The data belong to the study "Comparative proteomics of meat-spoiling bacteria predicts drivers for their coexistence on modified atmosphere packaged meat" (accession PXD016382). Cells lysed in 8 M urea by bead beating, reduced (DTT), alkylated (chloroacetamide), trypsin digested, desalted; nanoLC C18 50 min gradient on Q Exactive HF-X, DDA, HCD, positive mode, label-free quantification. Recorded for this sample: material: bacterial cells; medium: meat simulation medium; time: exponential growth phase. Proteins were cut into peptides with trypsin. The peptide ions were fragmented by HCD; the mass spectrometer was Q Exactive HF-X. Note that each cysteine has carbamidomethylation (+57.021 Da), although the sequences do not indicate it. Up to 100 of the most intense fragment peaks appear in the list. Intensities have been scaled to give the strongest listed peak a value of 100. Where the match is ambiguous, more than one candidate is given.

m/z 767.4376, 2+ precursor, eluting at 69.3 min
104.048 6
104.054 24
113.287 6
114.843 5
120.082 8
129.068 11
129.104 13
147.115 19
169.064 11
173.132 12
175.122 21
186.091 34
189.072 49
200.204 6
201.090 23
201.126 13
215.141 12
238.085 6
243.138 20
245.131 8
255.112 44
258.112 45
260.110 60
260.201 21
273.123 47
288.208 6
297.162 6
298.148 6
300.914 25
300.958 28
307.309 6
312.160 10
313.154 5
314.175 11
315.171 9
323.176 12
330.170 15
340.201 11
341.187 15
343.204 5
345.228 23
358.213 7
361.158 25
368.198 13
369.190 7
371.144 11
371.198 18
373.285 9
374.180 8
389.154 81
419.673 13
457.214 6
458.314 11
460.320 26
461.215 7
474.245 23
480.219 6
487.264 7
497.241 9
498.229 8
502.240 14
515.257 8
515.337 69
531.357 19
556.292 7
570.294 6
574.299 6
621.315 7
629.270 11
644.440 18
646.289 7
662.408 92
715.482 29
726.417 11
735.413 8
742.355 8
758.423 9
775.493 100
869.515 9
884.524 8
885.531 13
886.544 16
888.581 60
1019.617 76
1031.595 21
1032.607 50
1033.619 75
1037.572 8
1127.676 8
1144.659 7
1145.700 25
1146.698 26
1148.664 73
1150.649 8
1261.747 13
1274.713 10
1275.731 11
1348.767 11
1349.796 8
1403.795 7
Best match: ANSLEMLLFGLGIR
ID confidence: firm
Mods: none | Calculated mass: 1532.8385 Da | Bonds covered: 12 of 13 | Protein: DNA ligase (ligA, A0A1D2LXL3) | Residues: 496-509 | Neutral mass: 1532.861 Da | Residues whose order the peaks leave open: A1-N2
What each peak is: M immonium 104.054 | F immonium 120.082 | b2-NH3 169.064 | y1 175.122 | b2 186.091 | a3 245.131 | b3-H2O 255.112 | b3 273.123 | y2 288.208 | NSL-H2O internal 297.162 | SLE-H2O internal 312.160 | NSL internal 315.171 | SLE internal 330.170 | y3 345.228 | b4-H2O 368.198 | LEM internal 374.180 | y4 458.314 | SLEM internal 461.215 | LEML internal 487.264 | b5-H2O 497.241 | b5-NH3 498.229 | b5 515.257 | y5 515.337 | b6-NH3 629.270 | b6 646.289 | y6 662.408 | b7-NH3 742.355 | precursor-H2O++ 758.423 | y7 775.493 | y8 888.581 | y9 1019.617 | y10 1148.664 | y11 1261.747 | y12 1348.767